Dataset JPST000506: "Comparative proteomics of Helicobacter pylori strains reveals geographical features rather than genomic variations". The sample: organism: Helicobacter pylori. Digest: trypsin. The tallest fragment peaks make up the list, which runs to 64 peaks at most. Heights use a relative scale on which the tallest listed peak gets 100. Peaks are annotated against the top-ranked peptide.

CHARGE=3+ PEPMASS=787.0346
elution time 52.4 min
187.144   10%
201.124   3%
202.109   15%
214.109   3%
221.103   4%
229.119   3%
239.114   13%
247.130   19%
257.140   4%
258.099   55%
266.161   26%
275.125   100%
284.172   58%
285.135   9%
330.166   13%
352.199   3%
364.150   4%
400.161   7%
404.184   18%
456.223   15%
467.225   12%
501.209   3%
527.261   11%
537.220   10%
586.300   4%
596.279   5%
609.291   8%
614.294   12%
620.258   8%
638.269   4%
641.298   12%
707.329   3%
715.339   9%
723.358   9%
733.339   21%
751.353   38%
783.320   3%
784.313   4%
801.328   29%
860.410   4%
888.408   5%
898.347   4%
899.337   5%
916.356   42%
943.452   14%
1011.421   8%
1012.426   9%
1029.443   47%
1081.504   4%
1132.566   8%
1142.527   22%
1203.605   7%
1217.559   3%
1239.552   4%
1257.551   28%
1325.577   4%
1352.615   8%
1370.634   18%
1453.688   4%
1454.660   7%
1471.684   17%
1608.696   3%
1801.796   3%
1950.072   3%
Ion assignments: {"y2": 284.172, "y4": 456.223, "y5": 527.261, "y6": 641.298, "y7": 801.328, "y8": 916.356, "y9": 1029.443, "y10": 1142.527, "y11": 1257.551, "y12": 1370.634, "y13": 1471.684, "b2": 275.125, "b4": 537.220, "b5": 638.269, "b6": 751.353, "b7": 888.408, "b10": 1217.559, "b10^2": 609.291, "y2-18": 266.161, "y7-18": 783.320, "y7-17": 784.313, "y8-18": 898.347, "y8-17": 899.337, "y9-18": 1011.421, "y9-17": 1012.426, "y11-18": 1239.552, "y12-18": 1352.615, "y13-18": 1453.688, "y13-17": 1454.660, "b3-18": 404.184, "b5-18": 620.258, "b6-18": 733.339, "a2": 247.130, "a6": 723.358, "a7": 860.410, "int LD-28": 201.124, "int HT-18": 221.103, "int LD": 229.119, "int HT": 239.114, "int HF-28": 257.140, "int HF": 285.135, "int DTI": 330.166, "int TIH": 352.199, "int FDT": 364.150, "int HFD": 400.161, "int DTIH": 467.225, "int HFDT": 501.209}
Likeliest peptide: HHFDTIHTLDILDC[+57.0215]NAGDHK
Probability: 0.99
Competing matches: none
PTMs: carbamidomethylation on C14 | Calculated mass: 2358.0811 Da | Error: +0.4 ppm | Bonds covered: 15 of 19 | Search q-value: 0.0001 | Measured neutral mass: 2358.082 Da | Order not shown by the fragments: F3-D4, G17-D18, H19-K20